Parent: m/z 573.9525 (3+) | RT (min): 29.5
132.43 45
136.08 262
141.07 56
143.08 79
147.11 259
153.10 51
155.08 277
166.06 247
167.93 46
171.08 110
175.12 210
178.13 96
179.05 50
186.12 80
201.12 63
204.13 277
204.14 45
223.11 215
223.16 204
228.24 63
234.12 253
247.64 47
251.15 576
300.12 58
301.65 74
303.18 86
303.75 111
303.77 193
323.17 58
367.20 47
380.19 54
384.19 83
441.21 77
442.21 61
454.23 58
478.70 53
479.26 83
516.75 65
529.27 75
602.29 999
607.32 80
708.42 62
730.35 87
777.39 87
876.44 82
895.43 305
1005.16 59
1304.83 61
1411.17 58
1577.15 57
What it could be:
1. GPPGAVGAP[+15.9949]GVNGAP[+15.9949]GEAGR - leaning, 70%
What each peak is: b2+ (155.08) | y1+ (175.12) | b3-H2O+ (234.12) | P[+15.9949]GE internal (300.12) | y6++ (301.65) | y3+ (303.18) | PPGA internal (323.17) | b5+ (380.19) | P[+15.9949]GVN internal (384.19) | P[+15.9949]GVNG internal (441.21) | b6+ (479.26) | y6+ (602.29) | b8+ (607.32) | y8+ (730.35) | b10+ (777.39)

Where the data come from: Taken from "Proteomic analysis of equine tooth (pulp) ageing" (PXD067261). This sample is of Equus caballus origin. Experimental condition: material: dental pulp of cheek tooth; extract: guanidine hydrochloride extract. Proteins were cut into peptides with trypsin. Measured on Q Exactive HF.